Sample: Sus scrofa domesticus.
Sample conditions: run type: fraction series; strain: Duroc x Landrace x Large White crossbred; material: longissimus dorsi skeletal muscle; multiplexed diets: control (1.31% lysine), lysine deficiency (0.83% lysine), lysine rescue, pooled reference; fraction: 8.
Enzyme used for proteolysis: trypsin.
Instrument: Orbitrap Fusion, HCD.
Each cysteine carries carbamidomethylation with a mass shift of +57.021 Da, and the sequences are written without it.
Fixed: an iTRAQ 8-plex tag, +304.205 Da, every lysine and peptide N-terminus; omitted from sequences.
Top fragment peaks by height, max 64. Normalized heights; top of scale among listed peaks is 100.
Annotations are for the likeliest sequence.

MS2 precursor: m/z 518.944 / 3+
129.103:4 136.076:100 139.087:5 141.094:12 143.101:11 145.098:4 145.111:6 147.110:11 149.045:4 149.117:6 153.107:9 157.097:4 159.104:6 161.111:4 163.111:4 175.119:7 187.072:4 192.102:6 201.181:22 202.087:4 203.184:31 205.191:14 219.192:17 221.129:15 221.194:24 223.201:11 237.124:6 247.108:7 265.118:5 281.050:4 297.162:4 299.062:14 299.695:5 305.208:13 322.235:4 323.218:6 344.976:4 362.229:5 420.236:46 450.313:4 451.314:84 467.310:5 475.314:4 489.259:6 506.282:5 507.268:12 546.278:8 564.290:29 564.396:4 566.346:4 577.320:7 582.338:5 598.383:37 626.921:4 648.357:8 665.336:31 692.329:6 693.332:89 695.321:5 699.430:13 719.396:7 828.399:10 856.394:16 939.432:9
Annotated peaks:
451.314 → y1 +K
598.383 → y2 +F
299.695 → y2^2
699.430 → y3 +T
420.236 → b1 +D
507.268 → b2 +S
564.290 → b3 +G
693.332 → b4 +E
856.394 → b5 +Y
489.259 → b2-18
546.278 → b3-18
939.432 → b6-18
665.336 → a4
828.399 → a5
187.072 → internal GE
237.124 → internal YT-28
247.108 → internal YT-18
265.118 → internal YT
136.076 → Y immonium
Peptide: DSGEYTFK (confidence 99%)
Modified residues: only the fixed ones
Calculated monoisotopic mass: 1553.8187 Da
Explained intensity: 59%
Bond coverage: 7 of 7
Observed mass: 1553.810 Da
Termini: one end was not made by the enzyme
Order not fixed by the main ion series: none